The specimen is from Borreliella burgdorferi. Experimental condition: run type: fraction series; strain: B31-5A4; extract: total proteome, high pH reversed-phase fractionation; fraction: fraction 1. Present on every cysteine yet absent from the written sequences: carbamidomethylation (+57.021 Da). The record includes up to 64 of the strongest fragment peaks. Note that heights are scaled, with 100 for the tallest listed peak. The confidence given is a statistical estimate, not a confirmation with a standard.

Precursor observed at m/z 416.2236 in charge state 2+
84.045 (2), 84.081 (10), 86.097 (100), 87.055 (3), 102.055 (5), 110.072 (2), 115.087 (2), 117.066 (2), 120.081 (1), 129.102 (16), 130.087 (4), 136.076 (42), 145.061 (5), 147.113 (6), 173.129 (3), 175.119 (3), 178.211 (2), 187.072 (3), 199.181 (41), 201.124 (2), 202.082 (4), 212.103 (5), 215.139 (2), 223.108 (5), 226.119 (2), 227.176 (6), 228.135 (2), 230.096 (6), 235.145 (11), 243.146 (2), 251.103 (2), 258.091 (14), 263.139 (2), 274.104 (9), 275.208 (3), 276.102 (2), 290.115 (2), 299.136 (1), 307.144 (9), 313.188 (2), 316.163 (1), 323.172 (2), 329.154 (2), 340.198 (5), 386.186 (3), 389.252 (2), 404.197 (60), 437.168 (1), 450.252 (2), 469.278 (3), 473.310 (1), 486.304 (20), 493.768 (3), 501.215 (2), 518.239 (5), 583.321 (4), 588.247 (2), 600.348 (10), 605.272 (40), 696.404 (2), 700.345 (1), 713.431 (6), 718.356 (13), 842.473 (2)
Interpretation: IISNPCK
Match confidence: confident
PTMs: only the fixed ones
Calculated mass: 830.4320 Da
Mass error: +0.7 ppm
Explained intensity: 67%
Stretches of unproven order: none
Fragment assignments:
mz,ion
147.113,y1
307.144,y2
404.197,y3
518.239,y4
605.272,y5
718.356,y6
227.176,b2
129.102,y1-18
130.087,y1-17
290.115,y2-17
386.186,y3-18
501.215,y4-17
588.247,y5-17
700.345,y6-18
199.181,a2
173.129,int(IS-28)
201.124,int(IS)
202.082,int(SN)
212.103,int(NP)
230.096,int(PC-28)
258.091,int(PC)
299.136,int(SNP)
84.081,immonium K-17
86.097,immonium L/I
87.055,immonium N